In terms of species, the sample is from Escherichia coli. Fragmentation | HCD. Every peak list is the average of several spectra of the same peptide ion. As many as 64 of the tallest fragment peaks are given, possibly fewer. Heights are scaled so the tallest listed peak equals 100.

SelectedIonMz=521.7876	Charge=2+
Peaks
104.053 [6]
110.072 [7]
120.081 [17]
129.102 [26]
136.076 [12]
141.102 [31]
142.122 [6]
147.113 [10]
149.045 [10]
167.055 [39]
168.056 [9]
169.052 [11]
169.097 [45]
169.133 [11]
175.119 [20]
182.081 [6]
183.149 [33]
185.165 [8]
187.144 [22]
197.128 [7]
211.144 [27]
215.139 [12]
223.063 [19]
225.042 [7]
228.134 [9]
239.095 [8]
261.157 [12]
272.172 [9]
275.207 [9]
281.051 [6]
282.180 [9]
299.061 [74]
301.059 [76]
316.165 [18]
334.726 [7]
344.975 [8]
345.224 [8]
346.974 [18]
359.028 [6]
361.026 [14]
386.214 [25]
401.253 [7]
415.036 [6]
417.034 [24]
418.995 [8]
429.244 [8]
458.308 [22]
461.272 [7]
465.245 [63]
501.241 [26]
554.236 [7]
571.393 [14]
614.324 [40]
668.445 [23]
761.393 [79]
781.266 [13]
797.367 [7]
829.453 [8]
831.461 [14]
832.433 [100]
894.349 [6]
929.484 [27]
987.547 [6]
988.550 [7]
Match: LPAFLDNPR
Confidence in the match: very strong, 99%
Modifications: none; Elemental formula: C48H75N13O13; Calculated mass: 1041.5607 Da; Explained intensity: 41%; Cleavages seen: 8 of 8; Protein's organism: Escherichia coli; Order taken from the database: none
Peak identities: [(175.119, "y1"), (272.172, "y2"), (386.214, "y3"), (501.241, "y4"), (614.324, "y5"), (761.393, "y6"), (832.433, "y7"), (929.484, "y8"), (465.245, "y8++"), (211.144, "b2"), (282.180, "b3"), (429.244, "b4"), (183.149, "a2"), (401.253, "a4"), (316.165, "int PAF"), (120.081, "imm F")]